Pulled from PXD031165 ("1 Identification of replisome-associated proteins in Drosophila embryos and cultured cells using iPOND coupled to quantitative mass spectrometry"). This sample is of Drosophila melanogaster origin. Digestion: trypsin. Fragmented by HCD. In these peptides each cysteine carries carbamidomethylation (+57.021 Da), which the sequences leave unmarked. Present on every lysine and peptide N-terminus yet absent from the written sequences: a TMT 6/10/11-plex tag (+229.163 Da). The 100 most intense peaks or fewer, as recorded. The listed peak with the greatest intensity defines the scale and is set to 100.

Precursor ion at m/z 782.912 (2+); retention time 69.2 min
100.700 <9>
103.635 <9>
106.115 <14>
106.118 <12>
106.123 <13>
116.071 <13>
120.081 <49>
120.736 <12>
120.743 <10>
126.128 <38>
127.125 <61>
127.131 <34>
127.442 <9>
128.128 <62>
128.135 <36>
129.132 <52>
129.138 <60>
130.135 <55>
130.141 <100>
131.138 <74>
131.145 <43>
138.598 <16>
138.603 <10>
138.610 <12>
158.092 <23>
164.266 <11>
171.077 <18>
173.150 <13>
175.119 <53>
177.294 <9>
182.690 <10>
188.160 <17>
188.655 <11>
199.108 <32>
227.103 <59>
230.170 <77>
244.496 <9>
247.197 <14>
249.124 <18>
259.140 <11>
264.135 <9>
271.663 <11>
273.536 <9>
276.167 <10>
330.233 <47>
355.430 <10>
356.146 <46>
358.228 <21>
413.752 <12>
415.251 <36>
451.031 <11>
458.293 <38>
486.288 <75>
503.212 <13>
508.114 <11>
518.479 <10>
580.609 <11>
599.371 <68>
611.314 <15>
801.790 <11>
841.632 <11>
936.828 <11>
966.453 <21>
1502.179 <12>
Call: QGALPEEFTSTR [high]
Modified residues: only the fixed ones | Formula: C65[13C]4H110N17[15N]O23 | Calculated monoisotopic mass: 1563.8096 Da | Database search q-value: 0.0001 | Protein match: LD36945p (Dmel\CG16812, Q9VK18) | Location: 209-220 | Species: Drosophila melanogaster | Measured neutral mass: 1563.809 Da | Order not fixed by the main ion series: P5-E7, F8-S10
Peaks accounted for:
  120.081 Imm-F
  126.128 tag reporter
  127.125 tag reporter
  127.131 tag reporter
  128.128 tag reporter
  128.135 tag reporter
  129.132 tag reporter
  129.138 tag reporter
  130.135 tag reporter
  130.141 tag reporter
  131.138 tag reporter
  131.145 tag reporter
  158.092 y1-NH3
  175.119 y1
  199.108 PE-CO internal
  227.103 PE internal
  230.170 cleaved tag
  249.124 FT internal
  259.140 y2-NH3
  276.167 y2
  330.233 a1
  356.146 PEE internal
  358.228 b1
  415.251 b2
  458.293 a3
  486.288 b3
  503.212 PEEF internal
  599.371 b4
  611.314 y5
  966.453 y8